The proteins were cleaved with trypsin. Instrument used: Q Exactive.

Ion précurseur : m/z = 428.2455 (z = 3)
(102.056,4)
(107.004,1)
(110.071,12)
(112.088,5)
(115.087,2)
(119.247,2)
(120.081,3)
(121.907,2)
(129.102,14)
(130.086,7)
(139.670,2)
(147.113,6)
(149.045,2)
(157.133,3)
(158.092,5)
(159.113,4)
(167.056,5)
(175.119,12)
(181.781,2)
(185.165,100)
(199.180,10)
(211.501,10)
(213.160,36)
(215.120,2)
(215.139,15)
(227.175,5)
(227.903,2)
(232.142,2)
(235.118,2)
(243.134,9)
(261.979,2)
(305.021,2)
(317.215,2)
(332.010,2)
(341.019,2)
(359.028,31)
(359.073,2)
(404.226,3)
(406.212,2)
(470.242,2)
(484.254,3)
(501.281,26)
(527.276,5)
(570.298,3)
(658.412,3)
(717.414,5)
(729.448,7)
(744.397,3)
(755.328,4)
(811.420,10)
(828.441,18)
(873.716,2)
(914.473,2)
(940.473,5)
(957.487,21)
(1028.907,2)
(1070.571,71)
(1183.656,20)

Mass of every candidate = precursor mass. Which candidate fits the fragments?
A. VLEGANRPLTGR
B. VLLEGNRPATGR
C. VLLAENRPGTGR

B fits best. Totals of matched b and y ions: 5 for A, 9 for B and 6 for C.

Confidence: 0.99
Peak identities:
immonium E	102.056
immonium R-NH3	112.088
y1-NH3	158.092
y1	175.119
a2	185.165
internal LL-CO	199.180
b2	213.160
internal LE-CO	215.139
internal LL	227.175
y2	232.142
internal LE	243.134
y4	404.226
y8-NH3++	406.212
y9-H2O++	470.242
y5-NH3	484.254
y5	501.281
y10-NH3++	527.276
y8-NH3	811.420
y8	828.441
y9	957.487
y10	1070.571
y11	1183.656